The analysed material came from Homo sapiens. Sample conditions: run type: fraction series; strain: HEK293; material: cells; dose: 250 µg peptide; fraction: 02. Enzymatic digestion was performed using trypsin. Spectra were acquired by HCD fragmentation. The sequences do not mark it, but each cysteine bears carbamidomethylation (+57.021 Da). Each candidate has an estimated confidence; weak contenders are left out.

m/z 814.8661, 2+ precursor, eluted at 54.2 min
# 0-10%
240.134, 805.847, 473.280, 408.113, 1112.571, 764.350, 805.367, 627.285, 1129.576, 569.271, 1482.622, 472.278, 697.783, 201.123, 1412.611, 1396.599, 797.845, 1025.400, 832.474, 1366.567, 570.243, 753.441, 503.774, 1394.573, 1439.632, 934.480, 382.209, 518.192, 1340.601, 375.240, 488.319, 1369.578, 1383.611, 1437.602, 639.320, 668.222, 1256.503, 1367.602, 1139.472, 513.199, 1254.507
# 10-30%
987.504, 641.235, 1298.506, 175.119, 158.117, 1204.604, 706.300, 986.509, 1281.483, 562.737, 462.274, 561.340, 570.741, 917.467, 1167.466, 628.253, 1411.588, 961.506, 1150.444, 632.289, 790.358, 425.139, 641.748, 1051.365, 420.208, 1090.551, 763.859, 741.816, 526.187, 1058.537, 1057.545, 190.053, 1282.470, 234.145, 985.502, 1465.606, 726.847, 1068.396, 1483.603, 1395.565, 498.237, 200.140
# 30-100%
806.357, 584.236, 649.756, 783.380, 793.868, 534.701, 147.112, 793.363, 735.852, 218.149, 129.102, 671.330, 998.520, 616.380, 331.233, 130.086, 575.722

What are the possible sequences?
[Carbamyl]-DEHNEERDVMLAK
Reliability: 99%

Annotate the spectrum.
129.102 y1-18; 130.086 y1-17; 147.112 y1; 200.140 y2-18; 201.123 y2-17; 218.149 y2; 331.233 y3; 425.139 b3; 462.274 y4; 526.187 b8-17^2+; 534.701 b8^2+; 561.340 y5; 575.722 b9-17^2+; 584.236 b9^2+; 641.235 b10-17^2+; 649.756 b10^2+; 668.222 b5; 671.330 y11^2+; 697.783 b11-17^2+; 706.300 b11^2+; 726.847 y12-18^2+; 735.852 y12^2+; 741.816 b12^2+; 806.357 precursor-17^2+; 832.474 y7; 961.506 y8; 1051.365 b8-17; 1068.396 b8; 1090.551 y9; 1139.472 a9; 1150.444 b9-17; 1167.466 b9; 1204.604 y10; 1281.483 b10-17; 1298.506 b10; 1394.573 b11-17; 1411.588 b11; 1465.606 b12-17; 1482.622 b12

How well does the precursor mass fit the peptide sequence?
The expected m/z is 814.8703, making the error -5.1 ppm.

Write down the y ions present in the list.
y1, y2, y3, y4, y5, y7, y8, y9, y10, y11 and y12.